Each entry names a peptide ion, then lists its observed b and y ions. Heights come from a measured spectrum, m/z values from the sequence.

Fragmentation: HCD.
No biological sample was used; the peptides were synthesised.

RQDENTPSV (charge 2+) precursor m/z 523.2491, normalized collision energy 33
118.086 [60] y1, 205.118 [120] y2, 285.167 [30] b2, 302.171 [719] y3, 322.143 [20] b5^2+, 372.667 [100] b6^2+, 400.194 [140] b3, 403.219 [40] y4,
464.710 [10] b8^2+, 529.237 [130] b4, 643.279 [420] b5, 744.327 [999] b6, 928.412 [120] b8

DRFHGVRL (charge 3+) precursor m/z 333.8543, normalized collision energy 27
272.135 [320] b2, 278.635 [180] b4^2+, 288.203 [60] y2, 291.180 [100] y5^2+, 307.146 [50] b5^2+, 364.714 [20] y6^2+, 387.271 [110] y3, 419.204 [220] b3,
444.293 [999] y4, 556.263 [20] b4, 581.352 [50] y5, 613.284 [20] b5

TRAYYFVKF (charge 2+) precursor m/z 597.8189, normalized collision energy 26
166.086 [60] y1, 294.181 [280] y2, 393.250 [30] y3, 401.698 [40] b6^2+, 451.232 [20] b7^2+, 492.257 [20] b4, 515.279 [20] b8^2+, 540.318 [10] y4,
655.320 [80] b5, 802.388 [290] b6, 901.457 [999] b7, 1029.552 [40] b8

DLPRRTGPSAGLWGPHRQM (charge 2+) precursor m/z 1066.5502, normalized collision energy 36
434.218 [28] y3, 482.272 [55] b4, 638.373 [28] b5, 725.351 [28] y6, 825.918 [55] y15^2+, 849.945 [28] b16^2+, 927.995 [55] b17^2+, 952.495 [111] y17^2+,
980.527 [28] b9, 992.025 [111] b18^2+, 1009.037 [999] y18^2+, 1051.564 [28] b10

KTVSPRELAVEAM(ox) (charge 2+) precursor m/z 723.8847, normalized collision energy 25
166.053 [749] y1, 230.150 [100] b2, 237.090 [749] y2, 329.218 [50] b3, 366.133 [200] y3, 416.250 [50] b4, 465.201 [100] y4, 491.788 [50] b9^2+,
536.238 [50] y5, 541.322 [200] b10^2+, 605.843 [749] b11^2+, 641.362 [999] b12^2+, 911.531 [100] b8, 982.568 [200] b9, 1031.519 [200] y9, 1081.636 [599] b10,
1118.551 [250] y10, 1210.679 [500] b11, 1217.620 [150] y11, 1281.716 [300] b12, 1318.667 [200] y12

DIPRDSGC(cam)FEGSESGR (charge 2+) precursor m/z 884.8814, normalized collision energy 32
175.119 [80] y1, 319.172 [80] y3, 482.272 [30] b4, 592.269 [100] y6, 597.299 [50] b5, 721.311 [10] y7, 770.826 [230] y14^2+, 827.368 [999] y15^2+,
868.380 [30] y8, 1028.410 [20] y9, 1085.432 [20] y10, 1172.464 [70] y11, 1177.494 [40] b10, 1287.491 [40] y12

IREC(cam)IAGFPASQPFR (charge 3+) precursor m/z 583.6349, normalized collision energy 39
175.119 [310] y1, 270.192 [40] b2, 280.136 [20] b4^2+, 322.187 [40] y2, 399.235 [50] b3, 401.714 [170] y7^2+, 419.240 [300] y3, 547.299 [80] y4,
559.266 [190] b4, 634.331 [629] y5, 672.350 [110] b5, 705.368 [589] y6, 743.387 [100] b6, 800.408 [749] b7, 802.421 [999] y7, 947.477 [170] b8,
949.489 [30] y8, 1006.510 [70] y9

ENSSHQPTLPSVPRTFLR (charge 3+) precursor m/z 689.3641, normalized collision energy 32
175.119 [80] y1, 244.093 [20] b2, 395.240 [20] y6^2+, 536.817 [110] y9^2+, 555.216 [60] b5, 593.359 [20] y10^2+, 643.883 [20] y11^2+, 683.274 [50] b6,
692.420 [999] y5, 756.438 [190] y13^2+, 824.968 [60] y14^2+, 868.484 [30] y15^2+, 912.000 [30] y16^2+, 1072.626 [20] y9

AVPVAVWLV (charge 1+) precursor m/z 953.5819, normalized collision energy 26
171.113 [40] b2, 268.166 [450] b3, 367.234 [809] b4, 417.250 [70] y3, 438.271 [949] b5, 537.340 [999] b6, 723.419 [689] b7, 783.476 [609] y7,
836.503 [599] b8

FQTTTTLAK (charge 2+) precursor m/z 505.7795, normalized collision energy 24
147.113 [20] y1, 218.150 [30] y2, 276.134 [480] b2, 331.234 [20] y3, 377.182 [30] b3, 432.245 [40] y8^2+, 533.329 [40] y5, 634.377 [130] y6,
735.425 [999] y7, 863.483 [60] y8

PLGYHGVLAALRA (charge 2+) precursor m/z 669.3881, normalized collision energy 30
211.144 [310] b2, 246.156 [100] y2, 268.166 [360] b3, 359.240 [150] y3, 430.277 [100] y4, 431.229 [220] b4, 454.277 [579] y9^2+, 501.314 [160] y5,
535.809 [120] y10^2+, 546.814 [30] b11^2+, 564.320 [719] y11^2+, 568.288 [320] b5, 614.398 [350] y6, 620.862 [539] y12^2+, 624.864 [160] b12^2+, 625.309 [70] b6,
713.467 [180] y7, 724.378 [140] b7, 770.488 [999] y8, 837.462 [80] b8, 907.547 [699] y9, 979.536 [40] b10, 1070.611 [90] y10, 1127.632 [320] y11,
1240.716 [70] y12

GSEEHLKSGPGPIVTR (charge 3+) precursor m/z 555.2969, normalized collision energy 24
145.061 [100] b2, 175.119 [70] y1, 274.103 [80] b3, 293.190 [290] y5^2+, 370.227 [559] y7^2+, 375.235 [90] y3, 398.737 [120] y8^2+, 403.146 [90] b4,
434.712 [50] b8^2+, 442.253 [80] y9^2+, 463.222 [170] b9^2+, 488.319 [70] y4, 506.301 [519] y10^2+, 511.749 [160] b10^2+, 540.205 [200] b5, 562.843 [859] y11^2+,
585.372 [440] y5, 588.786 [40] b12^2+, 631.372 [999] y12^2+, 642.393 [240] y6, 645.328 [170] b13^2+, 653.289 [320] b6, 694.862 [60] b14^2+, 695.894 [420] y13^2+,
739.446 [140] y7, 760.415 [190] y14^2+, 781.384 [120] b7, 796.468 [80] y8, 868.416 [50] b8, 883.500 [150] y9, 925.437 [180] b9, 1079.512 [100] b11

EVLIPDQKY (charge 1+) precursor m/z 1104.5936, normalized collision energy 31
229.118 [460] b2, 310.176 [160] y2, 342.202 [500] b3, 438.235 [160] y3, 455.286 [50] b4, 553.262 [60] y4, 650.314 [999] y5, 763.398 [90] y6,
876.483 [30] y7